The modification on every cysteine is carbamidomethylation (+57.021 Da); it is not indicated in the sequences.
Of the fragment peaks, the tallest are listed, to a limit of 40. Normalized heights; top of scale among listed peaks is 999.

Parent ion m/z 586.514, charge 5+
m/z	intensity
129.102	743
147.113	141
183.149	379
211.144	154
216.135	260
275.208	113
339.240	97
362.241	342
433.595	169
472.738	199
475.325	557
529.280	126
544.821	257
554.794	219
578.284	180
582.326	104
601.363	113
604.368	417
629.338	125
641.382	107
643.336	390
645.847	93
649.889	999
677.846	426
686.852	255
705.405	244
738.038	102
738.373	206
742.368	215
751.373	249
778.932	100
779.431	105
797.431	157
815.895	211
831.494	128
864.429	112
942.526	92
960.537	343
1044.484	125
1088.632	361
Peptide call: KPLFSSHM(+15.99)LDLSEEPIKENIEISKK [99%]
Modifications: oxidation on M8; Chemical formula: C130H214N32O42S; Calculated monoisotopic mass: 2927.5314 Da; Explained intensity: 94%; Neutral mass: 2927.534 Da; Residues whose order the peaks leave open: K1-L3, F4-H7, D10-L11
Annotated peaks:
129.102: y1-H2O
147.113: y1
183.149: internal PL-CO
211.144: internal PL
216.135: internal SK
275.208: y2
339.240: b3
362.241: y3
433.595: y11(3+)
472.738: b8(2+)
475.325: y4
529.280: b9(2+)
544.821: y9(2+)
578.284: b10-NH3(2+)
582.326: internal PIKEN
601.363: y10(2+)
604.368: y5
641.382: y11-NH3(2+)
643.336: b11(2+)
649.889: y11(2+)
677.846: b12-H2O(2+)
686.852: b12(2+)
705.405: y12-H2O(2+)
738.038: b19(3+)
738.373: b19(3+) iso1
742.368: b13-H2O(2+)
751.373: b13(2+)
778.932: y13(2+)
779.431: y13(2+) iso1
797.431: b7
815.895: b14(2+)
831.494: y7
864.429: b15(2+)
942.526: y8-H2O
960.537: y8
1088.632: y9

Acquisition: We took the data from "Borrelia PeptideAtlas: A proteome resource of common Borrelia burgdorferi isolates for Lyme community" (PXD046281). Sample species: Borreliella burgdorferi. Cultured spirochetes; membrane proteins enriched by surface biotinylation, total proteome fractionated by high pH reversed-phase chromatography; tryptic digests analysed by LC-MS/MS (Q Exactive and other instruments). Sample details: run type: fraction series; strain: B31-5A4; extract: total proteome, high pH reversed-phase fractionation; fraction: fraction 7.